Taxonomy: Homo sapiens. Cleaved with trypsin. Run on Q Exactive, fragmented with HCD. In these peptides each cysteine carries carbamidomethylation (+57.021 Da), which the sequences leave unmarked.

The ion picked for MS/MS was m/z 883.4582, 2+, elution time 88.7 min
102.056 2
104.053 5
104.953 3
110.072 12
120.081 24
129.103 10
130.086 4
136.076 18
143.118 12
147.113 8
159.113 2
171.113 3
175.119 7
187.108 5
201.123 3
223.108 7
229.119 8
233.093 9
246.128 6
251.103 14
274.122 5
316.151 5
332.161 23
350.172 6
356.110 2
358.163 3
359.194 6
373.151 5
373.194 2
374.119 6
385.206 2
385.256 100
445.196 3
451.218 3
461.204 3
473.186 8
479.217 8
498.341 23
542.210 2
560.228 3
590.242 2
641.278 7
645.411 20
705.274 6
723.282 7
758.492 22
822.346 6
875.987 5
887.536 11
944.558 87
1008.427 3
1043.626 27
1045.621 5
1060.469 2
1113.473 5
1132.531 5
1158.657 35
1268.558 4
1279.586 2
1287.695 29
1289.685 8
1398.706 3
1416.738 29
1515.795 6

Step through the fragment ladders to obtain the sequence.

The precursor at m/z 883.4582 with charge 2+ has a neutral mass of 1764.902 Da.

Start at 19.018 (water plus a proton) and follow the y series from the C-terminus:
y1 175.119: +156.101 = R
y3 385.256: +210.137 = a gap (could be L/I + P, in either order)
y4 498.341: +113.085 = L/I
y5 645.411: +147.070 = F
y6 758.492: +113.081 = L/I
y7 887.536: +129.044 = E
y8 944.558: +57.022 = G
y9 1043.626: +99.068 = V
y10 1158.657: +115.031 = D
y11 1287.695: +129.038 = E
y12 1416.738: +129.043 = E
y13 1515.795: +99.057 = V
From the final y ion to the full peptide (MH+): 250.11 = a gap (could be S + Y, in either order)

We read the b series from the N-terminus, starting from a proton (1.007):
b2 251.103: +250.096 = a gap (could be S + Y, in either order)
b3 350.172: +99.069 = V
b4 479.217: +129.045 = E
b6 723.282: +244.065 = a gap (could be D + E, in either order)
b7 822.346: +99.064 = V
b 1008.427: +186.081 = a gap (could be W, or A + D, or E + G, or S + V, in either order)

From these steps alone: <250.096>VEEDVGELFL<210.137>R. Leu and Ile weigh the same, so both are written L.

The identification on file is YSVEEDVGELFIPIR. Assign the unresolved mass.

250.096 = YS (calculated 250.095)
210.137 = PI (calculated 210.137)
The whole peptide comes to 1764.893 Da, against 1764.902 measured.

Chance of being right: 0.99
Annotated peaks: {"102.056": "immonium E", "120.081": "immonium F", "136.076": "immonium Y", "159.113": "int(SV-28)", "175.119": "y1", "187.108": "int(SV)", "201.123": "int(VE-28)", "223.108": "a2", "229.119": "int(VE)", "233.093": "b2-18", "251.103": "b2", "316.151": "int(SVE)", "332.161": "b3-18", "350.172": "b3", "356.110": "int(EED-18)", "358.163": "int(VEE)", "374.119": "int(EED)", "385.256": "y3", "445.196": "int(SVEE)", "451.218": "a4", "461.204": "b4-18", "473.186": "int(VEED)", "479.217": "b4", "498.341": "y4", "590.242": "b5-18", "645.411": "y5", "705.274": "b6-18", "723.282": "b6", "758.492": "y6", "822.346": "b7", "887.536": "y7", "944.558": "y8", "1008.427": "b9", "1043.626": "y9", "1158.657": "y10", "1268.558": "b11", "1287.695": "y11", "1416.738": "y12", "1515.795": "y13"}